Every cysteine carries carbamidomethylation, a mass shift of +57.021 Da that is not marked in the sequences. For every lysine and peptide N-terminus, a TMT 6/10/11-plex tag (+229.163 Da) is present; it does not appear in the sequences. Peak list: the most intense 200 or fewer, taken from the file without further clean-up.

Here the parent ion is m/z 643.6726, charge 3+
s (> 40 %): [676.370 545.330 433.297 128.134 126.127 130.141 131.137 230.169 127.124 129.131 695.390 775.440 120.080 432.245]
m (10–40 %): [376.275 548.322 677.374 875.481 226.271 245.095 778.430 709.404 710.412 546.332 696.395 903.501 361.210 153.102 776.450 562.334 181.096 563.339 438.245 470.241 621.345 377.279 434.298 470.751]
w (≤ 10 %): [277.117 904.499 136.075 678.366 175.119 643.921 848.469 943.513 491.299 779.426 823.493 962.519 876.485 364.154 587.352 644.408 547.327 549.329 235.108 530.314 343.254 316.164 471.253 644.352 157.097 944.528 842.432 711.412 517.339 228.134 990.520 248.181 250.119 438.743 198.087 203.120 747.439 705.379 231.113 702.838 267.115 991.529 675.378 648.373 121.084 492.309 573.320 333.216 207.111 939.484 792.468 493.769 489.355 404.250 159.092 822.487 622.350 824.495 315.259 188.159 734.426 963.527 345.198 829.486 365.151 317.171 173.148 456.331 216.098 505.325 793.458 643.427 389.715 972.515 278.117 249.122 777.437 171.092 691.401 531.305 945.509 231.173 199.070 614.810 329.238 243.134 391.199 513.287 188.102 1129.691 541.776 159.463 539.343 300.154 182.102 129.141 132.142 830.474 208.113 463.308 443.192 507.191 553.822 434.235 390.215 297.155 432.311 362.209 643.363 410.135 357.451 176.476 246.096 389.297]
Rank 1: MAIMVQSPM(ox)FDGK (secure)
Modifications: oxidation on M9
Protein match: Poly [ADP-ribose] polymerase 1 (PARP1, P09874)
Precursor neutral mass: 1927.996 Da
Order taken from the database: none
Identified fragments: b4 676.370 | b3 545.330 | y2 433.297 | tag reporter 128.134 | tag reporter 126.127 | tag reporter 130.141 | tag reporter 131.137 | cleaved tag 230.169 | tag reporter 127.124 | tag reporter 129.131 | y4 695.390 | b5 775.440 | immonium F 120.080 | b2 432.245 | y1 376.275 | y3 548.322 | b4 13C 677.374 | y6-CH4SO 875.481 | internal PM(ox) 245.095 | y5-CH4SO 778.430 | b3 13C 546.332 | y4 13C 696.395 | b6 903.501 | b1 361.210 | b5 13C 776.450 | y6-CH4SO++ 438.245 | y6++ 470.241 | y1 13C 377.279 | y2 13C 434.298 | b6 13C 904.499 | y4-NH3 678.366 | y5-CH4SO 13C 779.426 | y6-CH4SO 13C 876.485 | y3 13C 549.329 | y3-H2O 530.314 | y5 842.432 | a3 517.339 | internal VQ 228.134 | b7 990.520 | y6-CH4SO++ 13C 438.743 | internal QS-H2O 198.087 | a5 747.439 | b7 13C 991.529 | a4 648.373 | immonium F 13C 121.084 | a1 333.216 | y6 939.484 | a2 404.250 | internal QS 216.098 | b7-H2O 972.515 | y3-NH3 531.305 | cleaved tag 13C 231.173 | internal QS-CO 188.102 | tag reporter 129.141 | tag reporter 13C 132.142 | internal PM(ox)FD 507.191 | internal M(ox)FD 410.135 | internal PM(ox) 13C 246.096

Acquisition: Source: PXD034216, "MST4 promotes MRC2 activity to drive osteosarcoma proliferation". Sample source (organism): Homo sapiens. Recorded for this sample: strain: SaOS-2; material: osteosarcoma cells; tmt mix: MST4 overexpression and empty vector control, three replicates each. Digestion was done with trypsin. Spectra were acquired by HCD fragmentation; the instrument was Orbitrap Fusion.